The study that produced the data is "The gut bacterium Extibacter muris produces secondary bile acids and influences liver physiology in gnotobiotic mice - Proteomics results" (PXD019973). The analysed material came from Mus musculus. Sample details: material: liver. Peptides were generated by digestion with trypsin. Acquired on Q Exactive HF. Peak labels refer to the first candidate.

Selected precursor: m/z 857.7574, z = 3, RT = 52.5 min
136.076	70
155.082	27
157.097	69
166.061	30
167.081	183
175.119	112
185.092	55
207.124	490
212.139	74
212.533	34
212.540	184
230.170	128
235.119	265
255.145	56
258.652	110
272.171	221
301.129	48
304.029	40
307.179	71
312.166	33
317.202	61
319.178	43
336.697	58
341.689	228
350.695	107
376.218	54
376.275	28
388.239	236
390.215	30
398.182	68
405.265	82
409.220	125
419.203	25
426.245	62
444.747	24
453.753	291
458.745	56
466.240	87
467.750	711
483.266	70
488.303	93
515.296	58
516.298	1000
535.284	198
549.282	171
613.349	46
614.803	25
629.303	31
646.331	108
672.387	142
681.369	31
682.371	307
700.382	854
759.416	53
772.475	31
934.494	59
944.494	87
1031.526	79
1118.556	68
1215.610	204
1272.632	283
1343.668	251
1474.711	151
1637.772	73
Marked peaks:
| m/z | ion |
|---|---|
| 136.076 | Y immonium |
| 155.082 | internal GP |
| 157.097 | internal PS-CO |
| 167.081 | internal PS-H2O |
| 175.119 | y1 |
| 185.092 | internal PS |
| 207.124 | internal PH-CO |
| 230.170 | whole tag |
| 235.119 | internal PH |
| 255.145 | y2-NH3 |
| 272.171 | y2 |
| 301.129 | internal HY |
| 312.166 | y3-NH3 |
| 317.202 | b1 |
| 388.239 | b2 |
| 398.182 | internal PHY |
| 409.220 | y4-NH3 |
| 419.203 | internal PSPH |
| 426.245 | y4 |
| 458.745 | b7-H2O^2 |
| 466.240 | y5-NH3 |
| 467.750 | b7^2 |
| 483.266 | y5 |
| 488.303 | a3 |
| 516.298 | b3 |
| 549.282 | b8^2 |
| 613.349 | b4 |
| 614.803 | b9^2 |
| 629.303 | y6-NH3 |
| 646.331 | y6 |
| 672.387 | a5 |
| 682.371 | b5-H2O |
| 700.382 | b5 |
| 759.416 | y7 |
| 934.494 | b7 |
| 944.494 | y9 |
| 1031.526 | y10 |
| 1118.556 | y11 |
| 1215.610 | y12 |
| 1272.632 | y13 |
| 1343.668 | y14 |
| 1474.711 | y15 |
| 1637.772 | y16 |
Best match: (tmt)-SAQPSPHYMAGPSSGQIYGPGPR (prob. 99%)
Modified residues: a TMT 6/10/11-plex tag on the N-terminus
Chemical formula: C110[13C]4H172N31[15N]O34S
Monoisotopic mass: 2570.2539 Da
Error: -1.4 ppm
Share of listed intensity explained: 80%
Cleavages seen: 19 of 22
Species: Mus musculus
Measured neutral mass: 2570.250 Da
Stretches of unproven order: P6-H7, G15-Q16, P20-G21